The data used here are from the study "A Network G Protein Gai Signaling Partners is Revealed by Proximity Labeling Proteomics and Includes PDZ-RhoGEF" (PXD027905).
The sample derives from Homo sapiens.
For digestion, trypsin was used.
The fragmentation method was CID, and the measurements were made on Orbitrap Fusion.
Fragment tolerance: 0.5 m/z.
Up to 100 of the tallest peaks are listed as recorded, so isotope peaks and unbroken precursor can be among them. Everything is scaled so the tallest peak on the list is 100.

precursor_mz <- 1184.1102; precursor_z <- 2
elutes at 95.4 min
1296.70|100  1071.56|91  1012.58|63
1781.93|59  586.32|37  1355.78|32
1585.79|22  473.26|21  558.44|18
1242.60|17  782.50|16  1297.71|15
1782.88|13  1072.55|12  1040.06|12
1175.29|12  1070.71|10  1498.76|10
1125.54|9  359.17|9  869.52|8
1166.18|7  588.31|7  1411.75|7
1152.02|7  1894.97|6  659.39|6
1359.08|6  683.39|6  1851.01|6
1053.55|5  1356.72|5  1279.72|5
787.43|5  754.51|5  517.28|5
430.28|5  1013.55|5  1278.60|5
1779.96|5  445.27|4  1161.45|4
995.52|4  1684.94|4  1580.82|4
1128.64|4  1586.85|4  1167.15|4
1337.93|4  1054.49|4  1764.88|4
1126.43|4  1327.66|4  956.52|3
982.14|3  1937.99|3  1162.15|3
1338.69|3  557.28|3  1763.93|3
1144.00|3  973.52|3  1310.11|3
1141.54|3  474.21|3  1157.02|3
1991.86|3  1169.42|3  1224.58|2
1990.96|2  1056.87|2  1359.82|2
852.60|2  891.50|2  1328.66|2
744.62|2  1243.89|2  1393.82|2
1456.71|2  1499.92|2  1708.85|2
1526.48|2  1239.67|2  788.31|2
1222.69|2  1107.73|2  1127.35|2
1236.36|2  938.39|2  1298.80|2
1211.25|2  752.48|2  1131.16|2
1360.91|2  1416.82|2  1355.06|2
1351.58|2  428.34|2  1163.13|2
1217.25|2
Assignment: [TMT6plex]-ENLPVSSDGNLPQQAASAPSR
Assignment confidence: 0.99
Theoretical neutral mass: 2366.2029 Da
Error: +1.2 ppm
Protein: Apoptosis-stimulating of p53 protein 2 (TP53BP2, Q13625)
Residues: 323-343
Species: Homo sapiens
Precursor neutral mass: 2366.206 Da
Identified fragments:
m/z 359.17: y3 or b1
m/z 430.28: y4
m/z 445.27: a2
m/z 473.26: b2
m/z 474.21: b2 M+1
m/z 517.28: y5
m/z 558.44: a3
m/z 586.32: b3
m/z 588.31: y6
m/z 659.39: y7
m/z 683.39: b4
m/z 754.51: a5
m/z 782.50: b5
m/z 787.43: y8
m/z 788.31: y8 M+1
m/z 852.60: b6-17
m/z 869.52: b6
m/z 891.50: y18(2+)
m/z 956.52: b7
m/z 995.52: y10-17
m/z 1012.58: y10
m/z 1013.55: y10 M+1
m/z 1053.55: b8-18
m/z 1071.56: b8
m/z 1072.55: b8 M+1
m/z 1125.54: y11
m/z 1126.43: y11 M+1
m/z 1128.64: b9
m/z 1175.29: precursor-18(2+)
m/z 1222.69: y12-17
m/z 1224.58: b10-18
m/z 1239.67: y12
m/z 1242.60: b10
m/z 1278.60: y13-18
m/z 1279.72: y13-17
m/z 1296.70: y13
m/z 1297.71: y13 M+1
m/z 1355.78: b11
m/z 1356.72: b11 M+1
m/z 1411.75: y14
m/z 1498.76: y15
m/z 1499.92: y15 M+1
m/z 1580.82: b13
m/z 1585.79: y16
m/z 1586.85: y16 M+1
m/z 1684.94: y17
m/z 1708.85: b14
m/z 1763.93: y18-18
m/z 1764.88: y18-17
m/z 1779.96: b15
m/z 1781.93: y18
m/z 1782.88: y18 M+1
m/z 1851.01: b16
m/z 1894.97: y19
m/z 1937.99: b17